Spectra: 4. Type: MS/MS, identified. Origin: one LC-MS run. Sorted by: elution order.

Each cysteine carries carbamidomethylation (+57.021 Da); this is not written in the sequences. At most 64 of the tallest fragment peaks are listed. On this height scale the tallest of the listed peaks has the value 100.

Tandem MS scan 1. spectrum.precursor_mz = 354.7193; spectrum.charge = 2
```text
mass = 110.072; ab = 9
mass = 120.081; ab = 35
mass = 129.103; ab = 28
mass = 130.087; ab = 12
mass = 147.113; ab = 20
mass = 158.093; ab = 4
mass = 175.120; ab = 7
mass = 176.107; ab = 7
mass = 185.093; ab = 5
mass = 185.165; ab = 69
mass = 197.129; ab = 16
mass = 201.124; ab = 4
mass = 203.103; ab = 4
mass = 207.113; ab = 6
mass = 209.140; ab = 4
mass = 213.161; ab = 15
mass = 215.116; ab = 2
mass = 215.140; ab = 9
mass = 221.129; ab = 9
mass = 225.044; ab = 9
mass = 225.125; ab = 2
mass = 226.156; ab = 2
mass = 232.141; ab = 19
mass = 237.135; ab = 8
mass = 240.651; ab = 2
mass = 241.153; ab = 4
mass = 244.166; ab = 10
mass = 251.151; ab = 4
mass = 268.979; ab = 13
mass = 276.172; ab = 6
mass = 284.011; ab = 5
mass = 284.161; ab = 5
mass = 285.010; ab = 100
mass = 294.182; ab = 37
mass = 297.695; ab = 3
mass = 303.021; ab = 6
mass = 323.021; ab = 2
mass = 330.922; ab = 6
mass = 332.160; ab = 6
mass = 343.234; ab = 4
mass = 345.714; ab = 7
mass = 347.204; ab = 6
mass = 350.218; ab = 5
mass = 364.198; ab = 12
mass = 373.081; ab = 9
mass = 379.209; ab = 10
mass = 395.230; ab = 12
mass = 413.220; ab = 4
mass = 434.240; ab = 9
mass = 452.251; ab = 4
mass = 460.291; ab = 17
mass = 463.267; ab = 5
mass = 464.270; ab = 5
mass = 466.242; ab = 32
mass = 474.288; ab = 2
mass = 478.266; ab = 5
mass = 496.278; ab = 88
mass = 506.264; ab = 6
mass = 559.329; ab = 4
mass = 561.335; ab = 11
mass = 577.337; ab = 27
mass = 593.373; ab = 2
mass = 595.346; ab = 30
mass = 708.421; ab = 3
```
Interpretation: LVTTFK, high
Mass error: +3.2 ppm; Explained intensity: 49%; Order not shown by the fragments: none
What each peak is:
120.081: immonium F
129.103: y1-H2O
130.087: y1-NH3
147.113: y1
185.093: internal-TT-H2O
185.165: a2
201.124: internal-VT
203.103: internal-TT
213.161: b2
276.172: y2-H2O
294.182: y2
345.714: prec-H2O++
395.230: y3
478.266: y4-H2O
496.278: y4
577.337: y5-H2O
595.346: y5

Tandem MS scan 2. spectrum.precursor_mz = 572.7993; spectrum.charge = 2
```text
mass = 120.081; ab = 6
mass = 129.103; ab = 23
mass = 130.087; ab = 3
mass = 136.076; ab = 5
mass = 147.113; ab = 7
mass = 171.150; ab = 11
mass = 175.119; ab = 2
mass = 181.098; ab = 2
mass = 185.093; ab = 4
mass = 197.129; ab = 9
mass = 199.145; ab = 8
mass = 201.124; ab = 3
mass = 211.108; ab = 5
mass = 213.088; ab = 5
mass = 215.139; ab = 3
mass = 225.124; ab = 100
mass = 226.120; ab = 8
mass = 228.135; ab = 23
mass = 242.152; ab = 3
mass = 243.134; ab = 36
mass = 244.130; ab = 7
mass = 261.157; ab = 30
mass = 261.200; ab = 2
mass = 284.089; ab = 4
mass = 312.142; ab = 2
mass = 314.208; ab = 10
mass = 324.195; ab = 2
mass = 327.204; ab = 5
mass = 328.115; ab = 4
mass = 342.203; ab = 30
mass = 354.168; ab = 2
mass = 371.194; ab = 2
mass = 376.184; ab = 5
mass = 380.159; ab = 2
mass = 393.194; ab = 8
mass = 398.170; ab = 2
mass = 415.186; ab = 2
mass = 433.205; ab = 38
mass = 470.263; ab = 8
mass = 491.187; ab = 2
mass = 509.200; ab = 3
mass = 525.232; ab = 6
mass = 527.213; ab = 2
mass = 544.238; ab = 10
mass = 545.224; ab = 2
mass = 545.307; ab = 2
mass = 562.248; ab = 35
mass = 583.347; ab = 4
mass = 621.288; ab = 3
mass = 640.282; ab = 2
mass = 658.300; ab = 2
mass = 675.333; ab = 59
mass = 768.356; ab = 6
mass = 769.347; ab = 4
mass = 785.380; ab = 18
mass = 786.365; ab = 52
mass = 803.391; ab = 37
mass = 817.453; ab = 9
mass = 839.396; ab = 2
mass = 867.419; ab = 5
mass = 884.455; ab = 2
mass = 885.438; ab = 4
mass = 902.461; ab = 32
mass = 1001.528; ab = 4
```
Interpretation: [+42.0106]-TVVQLEGDNK, high
Mass error: +6.0 ppm; Explained intensity: 86%; Order not shown by the fragments: none
What each peak is:
129.103: y1-H2O
130.087: y1-NH3
147.113: y1
171.150: internal-VV-CO
199.145: internal-VV
215.139: a2
225.124: b2-H2O
228.135: internal-VQ
242.152: internal-QL
243.134: b2
244.130: y2-NH3
261.157: y2
314.208: a3
324.195: b3-H2O
327.204: internal-VVQ
342.203: b3
371.194: internal-QLE
376.184: y3
393.194: y7-H2O++
415.186: internal-LEGD
433.205: y4
470.263: b4
544.238: y5-H2O
545.224: y5-NH3
562.248: y5
583.347: b5
658.300: y6-NH3
675.333: y6
785.380: y7-H2O
786.365: y7-NH3
803.391: y7
867.419: b8-NH3
884.455: y8-H2O
885.438: y8-NH3
902.461: y8
1001.528: y9

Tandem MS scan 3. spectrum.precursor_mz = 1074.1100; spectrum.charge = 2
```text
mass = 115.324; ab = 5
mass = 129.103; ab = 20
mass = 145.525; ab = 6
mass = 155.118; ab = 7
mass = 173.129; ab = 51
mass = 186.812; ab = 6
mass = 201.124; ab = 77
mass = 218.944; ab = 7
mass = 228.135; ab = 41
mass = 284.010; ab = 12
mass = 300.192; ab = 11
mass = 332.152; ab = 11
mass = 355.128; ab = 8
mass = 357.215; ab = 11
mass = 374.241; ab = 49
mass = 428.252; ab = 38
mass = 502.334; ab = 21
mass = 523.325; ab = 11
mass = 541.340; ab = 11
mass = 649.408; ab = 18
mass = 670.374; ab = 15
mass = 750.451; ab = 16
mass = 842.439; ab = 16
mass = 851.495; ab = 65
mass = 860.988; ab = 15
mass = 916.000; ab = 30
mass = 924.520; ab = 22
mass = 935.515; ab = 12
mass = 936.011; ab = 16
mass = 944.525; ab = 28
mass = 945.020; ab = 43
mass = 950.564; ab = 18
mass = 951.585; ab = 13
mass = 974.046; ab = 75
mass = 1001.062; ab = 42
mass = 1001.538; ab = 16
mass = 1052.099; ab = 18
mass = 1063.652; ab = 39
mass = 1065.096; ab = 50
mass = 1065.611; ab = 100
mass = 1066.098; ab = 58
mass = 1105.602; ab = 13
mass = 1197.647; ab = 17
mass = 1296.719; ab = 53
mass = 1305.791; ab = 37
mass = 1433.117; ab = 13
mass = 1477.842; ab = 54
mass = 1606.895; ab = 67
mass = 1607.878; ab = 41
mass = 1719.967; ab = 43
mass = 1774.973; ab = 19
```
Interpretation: TVVQLEGDNKLVTTFKNIK, high
Mass error: +2.6 ppm; Explained intensity: 82%; Order not shown by the fragments: T1-V2, G7-D8, N9-K10
What each peak is:
129.103: y1-H2O
173.129: a2
201.124: b2
228.135: internal-VQ
300.192: b3
357.215: y3-NH3
374.241: y3
428.252: b4
502.334: y4
523.325: b5-H2O
541.340: b5
649.408: y5
670.374: b6
750.451: y6
842.439: b8
851.495: y7
916.000: y16-NH3++
924.520: y16++
935.515: b17-H2O++
936.011: b17-NH3++
944.525: b17++
945.020: b17++ isotope
950.564: y8
974.046: y17++
1001.062: b18++
1063.652: y9
1065.096: prec-H2O++
1065.611: prec-NH3++
1197.647: b11
1296.719: b12
1305.791: y11
1477.842: y13
1606.895: y14
1719.967: y15

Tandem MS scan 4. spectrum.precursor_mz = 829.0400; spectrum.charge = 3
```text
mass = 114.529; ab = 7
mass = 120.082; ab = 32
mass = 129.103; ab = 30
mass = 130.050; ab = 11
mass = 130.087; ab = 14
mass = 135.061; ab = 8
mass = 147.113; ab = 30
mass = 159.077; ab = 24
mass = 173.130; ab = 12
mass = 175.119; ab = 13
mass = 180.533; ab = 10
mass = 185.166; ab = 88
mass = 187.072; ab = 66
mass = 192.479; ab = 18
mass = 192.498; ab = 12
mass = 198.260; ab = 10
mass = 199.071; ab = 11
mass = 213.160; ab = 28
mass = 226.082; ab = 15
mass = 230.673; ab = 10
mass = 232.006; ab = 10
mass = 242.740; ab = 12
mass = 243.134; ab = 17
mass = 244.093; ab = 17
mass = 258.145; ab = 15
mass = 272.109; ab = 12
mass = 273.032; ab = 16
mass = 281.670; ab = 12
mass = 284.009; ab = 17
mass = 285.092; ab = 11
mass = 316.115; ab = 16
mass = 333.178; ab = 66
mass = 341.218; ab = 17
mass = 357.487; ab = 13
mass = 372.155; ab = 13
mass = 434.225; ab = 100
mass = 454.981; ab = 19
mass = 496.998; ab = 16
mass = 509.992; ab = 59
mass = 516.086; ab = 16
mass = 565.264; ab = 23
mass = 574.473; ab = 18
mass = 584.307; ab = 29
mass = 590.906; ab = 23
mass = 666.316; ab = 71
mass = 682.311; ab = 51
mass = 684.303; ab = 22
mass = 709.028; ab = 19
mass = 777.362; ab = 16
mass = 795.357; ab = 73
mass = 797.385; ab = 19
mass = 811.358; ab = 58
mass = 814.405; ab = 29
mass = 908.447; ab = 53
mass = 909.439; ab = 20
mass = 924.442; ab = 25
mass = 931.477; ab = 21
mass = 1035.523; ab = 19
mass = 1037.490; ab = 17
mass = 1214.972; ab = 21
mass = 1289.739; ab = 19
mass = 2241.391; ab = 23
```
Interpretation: [+42.0106]-VIQNEFTVGEECELETMTGEK, fairly high
Mass error: -2.2 ppm; Explained intensity: 35%; Order not shown by the fragments: V1-C12, G19-E20
What each peak is:
120.082: immonium F
129.103: y1-H2O
130.087: y1-NH3
147.113: y1
258.145: y2-H2O
316.115: internal-GEE
333.178: y3
372.155: internal-QNE
434.225: y4
565.264: y5
666.316: y6
795.357: y7
908.447: y8
1037.490: y9

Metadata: Sample species: Homo sapiens. The proteins underwent trypsin digestion. The fragmentation method was HCD.